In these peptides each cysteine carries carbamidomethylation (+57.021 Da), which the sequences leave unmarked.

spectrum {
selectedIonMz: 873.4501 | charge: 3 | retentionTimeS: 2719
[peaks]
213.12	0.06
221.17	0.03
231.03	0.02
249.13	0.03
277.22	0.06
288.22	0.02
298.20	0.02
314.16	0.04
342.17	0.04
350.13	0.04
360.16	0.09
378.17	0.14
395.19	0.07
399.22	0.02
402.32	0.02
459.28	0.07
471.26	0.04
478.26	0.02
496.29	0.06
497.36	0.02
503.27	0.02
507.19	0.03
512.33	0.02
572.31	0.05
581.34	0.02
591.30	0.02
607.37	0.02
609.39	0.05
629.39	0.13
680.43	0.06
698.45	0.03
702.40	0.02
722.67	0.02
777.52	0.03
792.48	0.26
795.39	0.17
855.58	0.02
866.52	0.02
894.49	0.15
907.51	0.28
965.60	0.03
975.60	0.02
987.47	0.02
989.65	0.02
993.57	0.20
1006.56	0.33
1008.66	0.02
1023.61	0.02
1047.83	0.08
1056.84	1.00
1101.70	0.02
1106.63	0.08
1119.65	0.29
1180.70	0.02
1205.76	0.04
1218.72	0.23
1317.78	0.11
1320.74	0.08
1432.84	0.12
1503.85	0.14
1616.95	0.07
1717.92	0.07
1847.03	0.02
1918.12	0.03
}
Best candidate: [+42.0106]-STFEPPAETLADVVLVDYGLGNLR, probability 99%
Modified residues: acetylation on the N-terminus
Calculated monoisotopic mass: 2617.3275 Da
Precursor error: +0.4 ppm
Share of listed intensity explained: 67%
Observed mass: 2617.328 Da
Order taken from the database: S1-T2, L23-R24
Annotation: 213.12 is b2-H2O | 231.03 is b2 | 288.22 is y2 | 350.13 is a3 | 360.16 is b3-H2O | 378.17 is b3 | 402.32 is y3 | 459.28 is y4 | 507.19 is b4 | 572.31 is y5 | 629.39 is y6 | 792.48 is y7 | 907.51 is y8 | 1006.56 is y9 | 1056.84 is y20 2+ | 1101.70 is y10-H2O | 1119.65 is y10 | 1218.72 is y11 | 1317.78 is y12 | 1432.84 is y13 | 1503.85 is y14 | 1616.95 is y15 | 1717.92 is y16 | 1847.03 is y17 | 1918.12 is y18

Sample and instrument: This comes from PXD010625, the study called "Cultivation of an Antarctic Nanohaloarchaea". Recorded for this sample: run type: fraction series; organism: Candidatus Nanohaloarchaeum antarcticus with Halorubrum lacusprofundi (enrichment co-culture); material: cells (whole cell protein extract); extract: SDS-PAGE gel slice, in-gel trypsin digest; fraction: gel slice below 52 kDa. Enzyme: trypsin. The instrument used was Orbitrap Fusion Lumos. Low-resolution MS/MS; allow 0.5 m/z on fragment masses.